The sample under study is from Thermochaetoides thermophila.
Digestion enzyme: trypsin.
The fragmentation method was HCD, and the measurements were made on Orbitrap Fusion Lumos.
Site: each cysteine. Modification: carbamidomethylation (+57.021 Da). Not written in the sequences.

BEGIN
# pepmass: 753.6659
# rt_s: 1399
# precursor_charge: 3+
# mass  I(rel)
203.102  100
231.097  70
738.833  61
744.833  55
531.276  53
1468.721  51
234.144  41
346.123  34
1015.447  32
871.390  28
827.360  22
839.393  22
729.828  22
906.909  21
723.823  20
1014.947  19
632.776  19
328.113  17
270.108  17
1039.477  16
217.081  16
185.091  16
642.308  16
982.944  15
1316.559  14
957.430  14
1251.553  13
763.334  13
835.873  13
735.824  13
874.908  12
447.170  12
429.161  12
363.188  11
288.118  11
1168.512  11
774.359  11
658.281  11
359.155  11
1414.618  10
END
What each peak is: 203.10 -> a2 | 217.08 -> internal-DT | 231.10 -> b2 | 234.14 -> y2 | 270.11 -> internal-DTA-H2O | 288.12 -> internal-DTA | 328.11 -> b3-H2O | 346.12 -> b3 | 359.16 -> internal-DTAA | 363.19 -> y3 | 429.16 -> b4-H2O | 447.17 -> b4 | 531.28 -> y5 | 642.31 -> y6-NH3 | 658.28 -> y11 2+ | 763.33 -> y13-NH3 2+ | 774.36 -> y7 | 835.87 -> y14 2+ | 839.39 -> y15-CH4SO 2+ | 871.39 -> y15 2+ | 874.91 -> y16-CH4SO 2+ | 906.91 -> y16 2+ | 957.43 -> y17 2+ | 982.94 -> y18-CH4SO 2+ | 1014.95 -> y18 2+ | 1015.45 -> y18 2+ isotope | 1039.48 -> y9 | 1168.51 -> y10 | 1251.55 -> y11-CH4SO | 1414.62 -> y12
Match: TEDTAAQQVM[Oxidation]EHQDQPAESK, probability 99%
Modified residues: oxidation on M10
Elemental formula: C90H143N27O39S
Error: +0.1 ppm
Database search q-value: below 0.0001
Taxon: Chaetomium thermophilum